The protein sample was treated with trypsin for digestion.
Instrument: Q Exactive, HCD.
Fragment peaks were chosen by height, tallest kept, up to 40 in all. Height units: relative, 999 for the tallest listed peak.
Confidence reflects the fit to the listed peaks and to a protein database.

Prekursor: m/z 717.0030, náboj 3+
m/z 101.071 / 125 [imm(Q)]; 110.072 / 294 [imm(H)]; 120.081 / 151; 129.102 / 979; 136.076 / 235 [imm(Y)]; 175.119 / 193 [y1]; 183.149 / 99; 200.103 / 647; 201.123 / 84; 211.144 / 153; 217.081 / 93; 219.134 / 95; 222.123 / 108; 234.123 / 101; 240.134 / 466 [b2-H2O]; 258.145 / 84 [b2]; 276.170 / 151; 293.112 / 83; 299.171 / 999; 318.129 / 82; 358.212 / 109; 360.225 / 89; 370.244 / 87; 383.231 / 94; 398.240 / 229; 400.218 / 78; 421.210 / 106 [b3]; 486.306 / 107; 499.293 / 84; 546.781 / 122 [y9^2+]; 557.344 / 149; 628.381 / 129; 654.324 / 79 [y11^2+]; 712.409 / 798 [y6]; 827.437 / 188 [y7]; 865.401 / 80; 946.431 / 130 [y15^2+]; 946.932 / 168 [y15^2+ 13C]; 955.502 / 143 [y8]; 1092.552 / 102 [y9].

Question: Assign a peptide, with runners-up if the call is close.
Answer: {"EKYEEYSQHQDPAQLQR": "99%"}

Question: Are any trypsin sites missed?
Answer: 1 altogether: after K2.

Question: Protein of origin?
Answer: Bromodomain containing 7/9 (Brd7-9, Q9VLX2), residues 16 to 32.

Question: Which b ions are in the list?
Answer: b2 and b3.

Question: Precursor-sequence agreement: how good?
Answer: Theoretical m/z = 717.0030, thus error = 0.0 ppm.